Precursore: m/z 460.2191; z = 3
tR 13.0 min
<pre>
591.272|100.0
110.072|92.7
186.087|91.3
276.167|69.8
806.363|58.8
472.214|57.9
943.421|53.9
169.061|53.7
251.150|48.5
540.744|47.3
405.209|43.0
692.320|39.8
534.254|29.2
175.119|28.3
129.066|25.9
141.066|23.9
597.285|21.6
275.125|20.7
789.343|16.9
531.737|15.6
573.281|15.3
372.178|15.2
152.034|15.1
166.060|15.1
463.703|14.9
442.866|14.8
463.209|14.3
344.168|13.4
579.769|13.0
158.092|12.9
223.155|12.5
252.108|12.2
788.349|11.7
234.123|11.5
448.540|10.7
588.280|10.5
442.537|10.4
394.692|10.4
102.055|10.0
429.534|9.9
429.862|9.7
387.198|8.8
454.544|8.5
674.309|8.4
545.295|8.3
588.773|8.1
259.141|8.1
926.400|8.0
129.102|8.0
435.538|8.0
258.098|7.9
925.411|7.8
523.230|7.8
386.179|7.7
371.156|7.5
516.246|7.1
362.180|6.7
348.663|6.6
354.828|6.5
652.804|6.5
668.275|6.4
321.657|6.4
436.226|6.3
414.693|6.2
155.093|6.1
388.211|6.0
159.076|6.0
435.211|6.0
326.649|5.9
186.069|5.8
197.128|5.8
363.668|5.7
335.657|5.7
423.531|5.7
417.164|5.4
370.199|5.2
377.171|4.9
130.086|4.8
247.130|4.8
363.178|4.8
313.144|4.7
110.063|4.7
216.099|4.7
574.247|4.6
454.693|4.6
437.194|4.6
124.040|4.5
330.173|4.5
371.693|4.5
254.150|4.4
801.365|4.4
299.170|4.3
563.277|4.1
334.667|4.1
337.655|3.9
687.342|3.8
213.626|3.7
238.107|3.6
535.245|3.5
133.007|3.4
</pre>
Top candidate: GQLHHNTGEETR
Match confidence: 99%
Mods: none; Elemental formula: C55H87N21O21; Calculated mass: 1377.6385 Da; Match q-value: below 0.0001
Fragment ions:
y1	175.12
y2	276.17
y3	405.21
y4	534.25
y5	591.27
y6	692.32
y7	806.36
y8	943.42
y8^2	472.21
y9^2	540.74
y10^2	597.29
b2	186.09
b3	299.17
b4	436.23
b6^2	344.17
b7^2	394.69
y2-17	259.14
y3-18	387.20
y4-18	516.25
y5-17	574.25
y6-18	674.31
y6-18^2	337.66
y7-18	788.35
y7-17	789.34
y8-18	925.41
y8-17	926.40
y8-18^2	463.21
y8-17^2	463.70
y9-18^2	531.74
y10-18^2	588.28
y10-17^2	588.77
y11-17^2	652.80
b2-17	169.06
b6-17^2	335.66
b7-17^2	386.18
b8-17^2	414.69
a2	158.09
prec-17^3	454.54
TG-18 internal	141.07
TG internal	159.08
NT internal	216.10
LH-28 internal	223.16
HH-28 internal	247.13
LH internal	251.15
HN internal	252.11
HH internal	275.13
LHH internal	388.21
TGEE internal	417.16
imm. E	102.06
imm. H	110.07

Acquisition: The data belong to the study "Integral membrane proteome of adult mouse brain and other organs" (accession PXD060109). Organism of origin: Mus musculus. Experimental condition: genotype: wild type; material: kidney; extract: integral membrane fraction (carbonate-extracted); time: adult. The proteins were cleaved with trypsin.